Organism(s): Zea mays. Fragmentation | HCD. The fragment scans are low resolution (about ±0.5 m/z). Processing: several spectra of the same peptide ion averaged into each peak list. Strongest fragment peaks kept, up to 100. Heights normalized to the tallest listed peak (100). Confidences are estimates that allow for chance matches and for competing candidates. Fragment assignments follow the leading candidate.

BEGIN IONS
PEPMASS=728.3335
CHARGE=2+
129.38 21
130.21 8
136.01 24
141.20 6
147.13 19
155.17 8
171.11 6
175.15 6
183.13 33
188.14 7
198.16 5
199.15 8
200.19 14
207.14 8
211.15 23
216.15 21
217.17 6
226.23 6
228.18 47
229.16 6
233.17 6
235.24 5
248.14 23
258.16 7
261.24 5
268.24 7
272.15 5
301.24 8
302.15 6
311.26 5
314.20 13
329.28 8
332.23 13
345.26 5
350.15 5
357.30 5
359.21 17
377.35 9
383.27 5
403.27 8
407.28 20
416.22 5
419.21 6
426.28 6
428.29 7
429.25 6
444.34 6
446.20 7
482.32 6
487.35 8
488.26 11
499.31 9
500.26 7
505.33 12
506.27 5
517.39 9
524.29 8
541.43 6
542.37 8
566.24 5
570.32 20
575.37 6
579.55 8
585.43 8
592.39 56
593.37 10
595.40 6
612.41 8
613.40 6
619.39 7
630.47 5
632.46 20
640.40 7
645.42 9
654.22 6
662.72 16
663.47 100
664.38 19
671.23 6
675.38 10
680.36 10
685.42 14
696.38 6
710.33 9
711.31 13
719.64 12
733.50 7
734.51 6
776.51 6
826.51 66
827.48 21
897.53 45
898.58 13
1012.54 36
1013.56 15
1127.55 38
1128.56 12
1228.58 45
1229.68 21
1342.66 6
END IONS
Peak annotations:
immonium Y: 136.01
y1: 147.13
a2: 200.19
b2-17: 211.15
b2: 228.18
y2: 248.14
a3: 301.24
b3-18: 311.26
b3: 329.28
y6(2+): 332.23
y3-18: 359.21
y3: 377.35
a4: 416.22
b4-18: 426.28
b4: 444.34
y4-18: 487.35
y4-17: 488.26
y4: 505.33
y4 M+1: 506.27
b5-18: 541.43
b5-17: 542.37
y5-17: 575.37
y5: 592.39
y5 M+1: 593.37
b6-18: 612.41
b6: 630.47
y6-18: 645.42
y6: 663.47
y6 M+1: 664.38
prec-18(2+): 719.64
y7: 826.51
y7 M+1: 827.48
y8: 897.53
y8 M+1: 898.58
y9: 1012.54
y9 M+1: 1013.56
y10: 1127.55
y10 M+1: 1128.56
y11: 1228.58
y11 M+1: 1229.68
y12: 1342.66
Possible peptides:
1. LNTDDAYASQETK [confident, 99%]
Molecular formula: C60H94N16O26 | Calculated monoisotopic mass: 1454.6525 Da | Order taken from the database: none